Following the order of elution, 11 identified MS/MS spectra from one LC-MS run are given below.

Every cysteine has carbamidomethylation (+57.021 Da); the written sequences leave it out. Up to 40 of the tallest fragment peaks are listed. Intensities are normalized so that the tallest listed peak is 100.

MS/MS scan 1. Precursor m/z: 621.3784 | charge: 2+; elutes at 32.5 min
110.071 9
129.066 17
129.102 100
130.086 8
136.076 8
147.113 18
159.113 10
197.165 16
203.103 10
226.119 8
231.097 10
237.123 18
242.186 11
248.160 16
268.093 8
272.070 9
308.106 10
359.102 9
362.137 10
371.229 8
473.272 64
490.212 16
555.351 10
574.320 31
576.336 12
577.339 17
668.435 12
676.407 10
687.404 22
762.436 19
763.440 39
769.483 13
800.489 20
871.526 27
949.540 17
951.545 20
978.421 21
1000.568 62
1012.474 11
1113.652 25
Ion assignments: 129.10 y1-H2O, 473.27 y4, 1000.57 y9, 574.32 y5, 871.53 y8, 1113.65 y10, 687.40 y6, 800.49 y7, 147.11 y1, 248.16 y2, 769.48 b7, 668.44 b6, 242.19 b2, 555.35 b5, 371.23 b3, 226.12 internal PQ, 130.09 y1-NH3
Suggested sequence: KIEALITPQTK - secure, 99%
Monoisotopic mass: 1240.7391 Da

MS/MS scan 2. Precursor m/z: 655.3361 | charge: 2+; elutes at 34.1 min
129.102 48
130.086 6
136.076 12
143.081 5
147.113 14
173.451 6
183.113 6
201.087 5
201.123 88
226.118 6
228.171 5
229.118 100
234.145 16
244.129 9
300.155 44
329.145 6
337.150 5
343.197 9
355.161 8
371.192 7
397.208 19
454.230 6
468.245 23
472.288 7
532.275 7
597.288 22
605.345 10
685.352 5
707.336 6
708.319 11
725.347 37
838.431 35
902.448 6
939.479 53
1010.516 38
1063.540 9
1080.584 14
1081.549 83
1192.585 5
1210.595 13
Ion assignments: 229.12 b2, 201.12 a2, 1081.55 y10, 939.48 y8, 129.10 y1-H2O, 300.16 b3, 1010.52 y9, 725.35 y6, 838.43 y7, 468.25 y4, 597.29 y5, 397.21 y3, 234.15 y2, 147.11 y1, 1210.60 y11, 136.08 imm(Y), 708.32 y6-NH3, 343.20 a4, 1063.54 y10-H2O, 244.13 internal AAT, 532.28 y10-H2O 2+, 371.19 b4, 226.12 internal AAT-H2O, 454.23 b5-H2O, 329.15 internal QEA, 707.34 y6-H2O, 130.09 y1-NH3, 143.08 internal AA, 201.09 internal EA, 1192.59 y11-H2O
Suggested sequence: VEAATLQEAYSK - secure, 99%
Monoisotopic mass: 1308.6561 Da

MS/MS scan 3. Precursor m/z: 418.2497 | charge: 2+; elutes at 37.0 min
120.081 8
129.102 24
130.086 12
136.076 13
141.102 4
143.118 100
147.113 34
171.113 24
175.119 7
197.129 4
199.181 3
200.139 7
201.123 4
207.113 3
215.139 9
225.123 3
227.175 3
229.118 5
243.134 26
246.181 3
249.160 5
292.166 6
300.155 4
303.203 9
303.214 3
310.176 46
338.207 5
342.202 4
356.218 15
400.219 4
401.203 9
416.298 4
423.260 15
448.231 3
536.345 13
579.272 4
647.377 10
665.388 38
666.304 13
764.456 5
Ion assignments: 143.12 a2, 310.18 y2, 665.39 y5, 147.11 y1, 243.13 internal EL, 171.11 b2, 129.10 y1-H2O, 423.26 y3, 356.22 internal ELL, 136.08 imm(Y), 536.35 y4, 130.09 y1-NH3, 647.38 y5-H2O, 215.14 internal EL-CO, 292.17 y2-H2O, 338.21 internal ELL-H2O, 764.46 y6, 229.12 internal VE, 201.12 internal VE-CO, 300.16 b3, 342.20 internal VEL, 227.18 internal LL, 225.12 internal EL-H2O, 199.18 internal LL-CO
Suggested sequence: AVELLYK - secure, 99%
Monoisotopic mass: 834.4851 Da

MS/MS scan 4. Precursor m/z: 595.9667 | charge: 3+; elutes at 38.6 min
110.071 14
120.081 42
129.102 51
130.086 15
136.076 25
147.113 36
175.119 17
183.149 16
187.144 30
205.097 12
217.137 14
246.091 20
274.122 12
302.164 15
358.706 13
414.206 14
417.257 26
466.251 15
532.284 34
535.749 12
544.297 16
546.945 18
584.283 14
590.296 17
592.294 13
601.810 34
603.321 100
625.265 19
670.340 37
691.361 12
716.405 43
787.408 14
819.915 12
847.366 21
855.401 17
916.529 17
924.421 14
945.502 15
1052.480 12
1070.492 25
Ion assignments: 129.10 y1-H2O, 147.11 y1, 136.08 imm(Y), 625.27 b5, 590.30 parent-NH3 3+, 130.09 y1-NH3, 592.29 y6, 691.36 y7
Suggested sequence: KYEGM(+15.99)PIIM(+15.99)VTTEGGK - probable, 90%
Monoisotopic mass: 1784.8689 Da

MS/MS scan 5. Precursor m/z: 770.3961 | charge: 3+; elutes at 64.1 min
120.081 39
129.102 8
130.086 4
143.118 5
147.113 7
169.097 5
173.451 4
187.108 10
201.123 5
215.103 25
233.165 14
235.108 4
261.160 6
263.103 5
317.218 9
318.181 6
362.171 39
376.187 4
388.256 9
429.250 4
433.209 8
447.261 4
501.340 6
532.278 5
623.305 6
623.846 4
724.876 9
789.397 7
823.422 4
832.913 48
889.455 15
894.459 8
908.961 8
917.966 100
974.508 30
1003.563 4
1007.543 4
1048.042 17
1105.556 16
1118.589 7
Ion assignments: 917.97 y17 2+, 832.91 y15 2+, 120.08 imm(F), 362.17 b3, 974.51 y18 2+, 215.10 b2, 1048.04 y19 2+, 1105.56 y20 2+, 889.46 y16 2+, 233.17 internal FL-CO, 187.11 a2, 388.26 y4, 317.22 y3, 724.88 y13 2+, 433.21 internal DFLG, 129.10 y1-H2O, 908.96 y17-H2O 2+, 789.40 y14 2+, 147.11 y1, 1118.59 y10, 261.16 internal FL, 501.34 y5, 318.18 internal FLG, 263.10 internal DF, 532.28 b5, 201.12 internal IS, 235.11 internal DF-CO, 1003.56 y9, 623.85 y11 2+, 130.09 y1-NH3, 429.25 y8-NH3 2+
Suggested sequence: VDFLGISESDKDEMNKLAGIK - secure, 99%
Monoisotopic mass: 2308.1621 Da
Likely also present: EVFSAIASLPSEYK, charge 2, m/z 770.90; its peaks: 376.19 b3, 623.31 y5, 823.42 y7, 894.46 y8, 1007.54 y9

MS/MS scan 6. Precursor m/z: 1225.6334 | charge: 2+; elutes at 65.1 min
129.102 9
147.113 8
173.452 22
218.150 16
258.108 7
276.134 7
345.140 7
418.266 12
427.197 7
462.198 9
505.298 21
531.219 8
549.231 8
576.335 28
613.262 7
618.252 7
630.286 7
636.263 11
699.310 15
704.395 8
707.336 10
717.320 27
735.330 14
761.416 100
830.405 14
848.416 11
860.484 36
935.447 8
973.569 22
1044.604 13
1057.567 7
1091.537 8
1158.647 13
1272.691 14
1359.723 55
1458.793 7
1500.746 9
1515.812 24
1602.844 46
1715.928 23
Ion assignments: 761.42 y8, 1359.72 y14, 1602.84 y17, 860.48 y9, 576.34 y6, 717.32 b8-H2O, 1515.81 y16, 1715.93 y18, 973.57 y10, 505.30 y5, 218.15 y2, 1272.69 y13, 830.41 b9-H2O, 735.33 b8, 1044.60 y11, 1158.65 y12, 418.27 y4, 848.42 b9, 636.26 b7, 707.34 a8, 462.20 b5, 129.10 y1-H2O, 549.23 b6, 147.11 y1, 531.22 b6-H2O, 704.40 y7, 1091.54 b12, 935.45 b10, 258.11 internal AGE, 1458.79 y15, 345.14 internal AGES, 618.25 b7-H2O, 276.13 b3
Suggested sequence: GFAGESSVISGVSNNALVGQASSIAK - secure, 99%
Monoisotopic mass: 2449.2449 Da

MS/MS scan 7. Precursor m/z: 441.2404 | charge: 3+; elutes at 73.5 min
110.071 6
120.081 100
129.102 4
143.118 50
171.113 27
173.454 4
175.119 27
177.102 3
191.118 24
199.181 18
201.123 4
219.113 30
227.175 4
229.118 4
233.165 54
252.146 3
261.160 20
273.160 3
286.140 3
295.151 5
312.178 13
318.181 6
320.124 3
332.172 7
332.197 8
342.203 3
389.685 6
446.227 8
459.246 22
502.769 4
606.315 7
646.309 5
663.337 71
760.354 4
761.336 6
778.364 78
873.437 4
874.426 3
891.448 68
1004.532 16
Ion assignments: 120.08 imm(F), 778.36 y6, 663.34 y5, 891.45 y7, 233.17 internal FL-CO, 143.12 a2, 219.11 internal AF, 171.11 b2, 175.12 y1, 191.12 internal AF-CO, 459.25 y3, 261.16 internal FL, 199.18 internal LL-CO, 1004.53 y8, 312.18 y2, 446.23 y7 2+, 332.20 internal AFL, 606.32 y4, 332.17 y5 2+, 389.69 y6 2+, 110.07 imm(H), 318.18 b3, 761.34 y6-NH3, 295.15 y2-NH3, 646.31 y5-NH3, 201.12 internal LD-CO, 229.12 internal LD, 227.18 internal LL, 873.44 y7-H2O, 502.77 y8 2+, 760.35 y6-H2O, 320.12 internal DGF, 286.14 internal LDG, 874.43 y7-NH3, 342.20 internal LLD
Suggested sequence: VAFLLDGFFHR - secure, 99%
Monoisotopic mass: 1320.6979 Da

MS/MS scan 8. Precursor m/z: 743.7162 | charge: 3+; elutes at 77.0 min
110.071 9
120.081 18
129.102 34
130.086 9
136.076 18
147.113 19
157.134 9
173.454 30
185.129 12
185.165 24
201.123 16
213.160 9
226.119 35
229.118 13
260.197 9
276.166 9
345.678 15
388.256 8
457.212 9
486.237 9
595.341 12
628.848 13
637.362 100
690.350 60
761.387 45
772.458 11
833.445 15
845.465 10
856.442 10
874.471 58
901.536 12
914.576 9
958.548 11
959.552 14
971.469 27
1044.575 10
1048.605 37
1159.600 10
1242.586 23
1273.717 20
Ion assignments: 690.35 y6, 874.47 y8, 761.39 y7, 129.10 y1-H2O, 971.47 b9, 1242.59 b12, 147.11 y1, 201.12 a2, 345.68 y6 2+, 229.12 b2, 856.44 b8, 1159.60 y11, 1044.58 y10, 457.21 internal PMVE, 130.09 y1-NH3, 486.24 b9 2+
Suggested sequence: DIKDAAEIDVDGIIAPMVESK - secure, 99%
Monoisotopic mass: 2228.1246 Da

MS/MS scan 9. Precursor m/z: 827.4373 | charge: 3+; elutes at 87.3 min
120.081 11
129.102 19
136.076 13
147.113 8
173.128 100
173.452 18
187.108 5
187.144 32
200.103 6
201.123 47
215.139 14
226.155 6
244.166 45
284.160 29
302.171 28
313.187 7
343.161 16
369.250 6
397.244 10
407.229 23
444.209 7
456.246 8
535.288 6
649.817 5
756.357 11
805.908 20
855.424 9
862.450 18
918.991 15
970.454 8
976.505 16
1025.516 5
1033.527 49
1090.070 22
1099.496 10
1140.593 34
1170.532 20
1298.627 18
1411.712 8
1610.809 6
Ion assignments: 173.13 a2, 1033.53 y18 2+, 201.12 b2, 244.17 y2, 1140.59 y20 2+, 187.14 internal LT-CO, 284.16 b3-H2O, 302.17 b3, 407.23 y3, 1090.07 y19 2+, 805.91 y14 2+, 1170.53 y10, 129.10 y1-H2O, 1298.63 y11, 862.45 y15 2+, 976.51 y17 2+, 343.16 internal LND, 918.99 y16 2+, 215.14 internal LT, 136.08 imm(Y), 756.36 y6, 120.08 imm(F), 1099.50 y9, 397.24 b4-H2O, 855.42 y7, 456.25 internal LNDL, 1411.71 y12, 147.11 y1, 970.45 y8, 444.21 internal TLND, 313.19 internal LAQ, 200.10 internal AQ, 1610.81 y14, 226.16 y2-H2O, 187.11 internal VS, 649.82 y11 2+
Suggested sequence: SLTLNDLLAQIKAEDVSFDYPK - secure, 99%
Monoisotopic mass: 2479.2846 Da

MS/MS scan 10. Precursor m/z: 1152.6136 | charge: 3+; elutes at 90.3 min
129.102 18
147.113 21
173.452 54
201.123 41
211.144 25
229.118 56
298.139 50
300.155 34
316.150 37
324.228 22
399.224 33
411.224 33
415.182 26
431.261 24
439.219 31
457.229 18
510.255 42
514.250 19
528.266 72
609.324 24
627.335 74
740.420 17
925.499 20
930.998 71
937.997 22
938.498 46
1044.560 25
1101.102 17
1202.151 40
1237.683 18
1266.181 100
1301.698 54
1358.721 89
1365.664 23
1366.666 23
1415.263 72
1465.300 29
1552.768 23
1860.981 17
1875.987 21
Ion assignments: 1266.18 y24 2+, 1358.72 y26 2+, 627.34 b6, 528.27 b5, 1415.26 y27 2+, 931.00 y17 2+, 229.12 b2, 1301.70 y25 2+, 298.14 internal DTV-H2O, 510.26 b5-H2O, 201.12 a2, 1202.15 y22 2+, 316.15 internal DTV, 300.16 internal LDA, 399.22 internal VLDA, 439.22 b4-H2O, 1044.56 y19 2+, 211.14 internal IP, 609.32 b6-H2O, 147.11 y1, 925.50 b9, 457.23 b4, 129.10 y1-H2O, 1860.98 y17, 1101.10 y20 2+, 740.42 b7
Suggested sequence: EVLDAVINAGATTLNIPDTVGYRLPTEMGAIIK - probable, 90%
Monoisotopic mass: 3454.8382 Da

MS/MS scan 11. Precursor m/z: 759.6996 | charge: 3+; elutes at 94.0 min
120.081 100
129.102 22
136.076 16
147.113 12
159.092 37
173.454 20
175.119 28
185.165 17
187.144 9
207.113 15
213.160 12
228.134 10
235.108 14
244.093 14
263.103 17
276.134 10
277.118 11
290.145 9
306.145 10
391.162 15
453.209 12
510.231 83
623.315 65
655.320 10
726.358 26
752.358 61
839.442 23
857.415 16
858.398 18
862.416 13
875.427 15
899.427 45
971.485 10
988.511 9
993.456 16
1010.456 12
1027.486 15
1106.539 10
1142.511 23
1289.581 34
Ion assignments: 120.08 imm(F), 510.23 y4, 623.32 y5, 752.36 y6, 899.43 y7, 1289.58 y10, 175.12 y1, 1142.51 y9, 858.40 b8-NH3, 263.10 internal FD, 136.08 imm(Y), 857.42 b8-H2O, 875.43 b8, 1027.49 y8, 391.16 internal FDQ, 235.11 internal FD-CO, 244.09 internal DQ, 453.21 y3, 1010.46 y8-NH3, 277.12 internal FE, 228.13 internal IN, 276.13 internal QF, 971.49 b9-NH3, 988.51 b9, 290.15 y2
Suggested sequence: FGINLDNTIFDQFELGYDR - secure, 99%
Monoisotopic mass: 2276.0750 Da

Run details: Species in the dataset: Sulfurospirillum multivorans and Sulfurospirillum cavolei NBRC 109482. Cells lysed by bead mill; crude extract run briefly into SDS gel, band excised, reduced, alkylated, trypsin digested, ZipTip desalted; nano-LC C18 90 min gradient, Orbitrap Fusion DDA with HCD. The sample: material: cells; extract: crude extract, short SDS gel cleanup. enzyme=trypsin. MS2 spectra: HCD, acquired on Orbitrap Fusion.